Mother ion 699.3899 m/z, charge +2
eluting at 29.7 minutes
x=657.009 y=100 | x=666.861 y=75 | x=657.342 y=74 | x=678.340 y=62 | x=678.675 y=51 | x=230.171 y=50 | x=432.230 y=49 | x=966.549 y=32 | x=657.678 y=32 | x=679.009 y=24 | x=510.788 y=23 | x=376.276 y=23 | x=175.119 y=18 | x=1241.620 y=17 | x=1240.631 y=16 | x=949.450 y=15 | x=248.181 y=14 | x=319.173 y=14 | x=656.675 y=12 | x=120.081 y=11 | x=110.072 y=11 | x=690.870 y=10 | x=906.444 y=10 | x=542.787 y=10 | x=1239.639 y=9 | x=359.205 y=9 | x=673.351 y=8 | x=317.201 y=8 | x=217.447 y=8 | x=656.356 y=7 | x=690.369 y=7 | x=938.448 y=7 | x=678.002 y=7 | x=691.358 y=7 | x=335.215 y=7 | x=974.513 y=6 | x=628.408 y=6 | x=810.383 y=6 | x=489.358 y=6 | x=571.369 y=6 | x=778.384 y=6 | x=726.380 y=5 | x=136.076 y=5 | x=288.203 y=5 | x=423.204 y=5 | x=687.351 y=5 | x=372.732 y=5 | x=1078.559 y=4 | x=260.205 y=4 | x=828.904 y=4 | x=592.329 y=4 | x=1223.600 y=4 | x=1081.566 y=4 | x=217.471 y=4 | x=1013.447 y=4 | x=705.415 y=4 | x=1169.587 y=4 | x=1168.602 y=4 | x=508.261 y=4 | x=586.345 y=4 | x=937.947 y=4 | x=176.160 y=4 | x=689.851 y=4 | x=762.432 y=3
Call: [TMT6plex]-SN[Deamidated]YENALK[TMT6plex], 25%
Matched peaks:
x=657.009 y=100 (?) | x=666.861 y=75 (?) | x=657.342 y=74 (?) | x=678.340 y=62 (?) | x=678.675 y=51 (?) | x=230.171 y=50 (whole tag) | x=432.230 y=49 (b2) | x=966.549 y=32 (y6) | x=657.678 y=32 (?) | x=679.009 y=24 (?) | x=510.788 y=23 (?) | x=376.276 y=23 (y1) | x=175.119 y=18 (?) | x=1241.620 y=17 (?) | x=1240.631 y=16 (?) | x=949.450 y=15 (?) | x=248.181 y=14 (?) | x=319.173 y=14 (?) | x=656.675 y=12 (?) | x=120.081 y=11 (?) | x=110.072 y=11 (?) | x=690.870 y=10 (p-NH3^2) | x=906.444 y=10 (?) | x=542.787 y=10 (?) | x=1239.639 y=9 (?) | x=359.205 y=9 (?) | x=673.351 y=8 (?) | x=317.201 y=8 (b1) | x=217.447 y=8 (?) | x=656.356 y=7 (?) | x=690.369 y=7 (p-H2O^2) | x=938.448 y=7 (?) | x=678.002 y=7 (?) | x=691.358 y=7 (?) | x=335.215 y=7 (?) | x=974.513 y=6 (?) | x=628.408 y=6 (?) | x=810.383 y=6 (?) | x=489.358 y=6 (y2) | x=571.369 y=6 (?) | x=778.384 y=6 (?) | x=726.380 y=5 (?) | x=136.076 y=5 (imm Y) | x=288.203 y=5 (?) | x=423.204 y=5 (?) | x=687.351 y=5 (?) | x=372.732 y=5 (?) | x=1078.559 y=4 (?) | x=260.205 y=4 (?) | x=828.904 y=4 (?) | x=592.329 y=4 (?) | x=1223.600 y=4 (?) | x=1081.566 y=4 (y7) | x=217.471 y=4 (?) | x=1013.447 y=4 (?) | x=705.415 y=4 (?) | x=1169.587 y=4 (?) | x=1168.602 y=4 (?) | x=508.261 y=4 (?) | x=586.345 y=4 (?) | x=937.947 y=4 (?) | x=176.160 y=4 (?) | x=689.851 y=4 (?) | x=762.432 y=3 (?)

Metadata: Species: Rattus norvegicus. Experimental condition: material: adenohypophysis; multiplexed conditions: negative control and GnRH (gonadorelin) treated. The protein sample was treated with trypsin for digestion. Fragmentation was carried out by HCD, with Q Exactive HF as the instrument.